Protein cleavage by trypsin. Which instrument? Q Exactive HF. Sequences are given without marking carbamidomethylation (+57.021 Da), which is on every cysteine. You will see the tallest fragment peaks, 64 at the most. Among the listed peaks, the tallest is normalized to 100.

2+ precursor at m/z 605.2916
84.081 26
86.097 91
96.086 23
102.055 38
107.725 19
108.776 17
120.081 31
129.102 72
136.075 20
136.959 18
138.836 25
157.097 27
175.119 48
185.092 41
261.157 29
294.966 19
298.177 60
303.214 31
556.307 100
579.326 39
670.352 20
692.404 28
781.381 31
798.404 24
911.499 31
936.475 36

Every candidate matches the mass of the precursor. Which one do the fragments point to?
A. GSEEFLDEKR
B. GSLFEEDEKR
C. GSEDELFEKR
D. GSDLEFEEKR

Selected: C, GSEDELFEKR.

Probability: 99%
Peak identities: 84.081: imm K-NH3; 86.097: imm L/I; 102.055: imm E; 120.081: imm F; 175.119: y1; 303.214: y2; 579.326: y4; 692.404: y5; 936.475: y7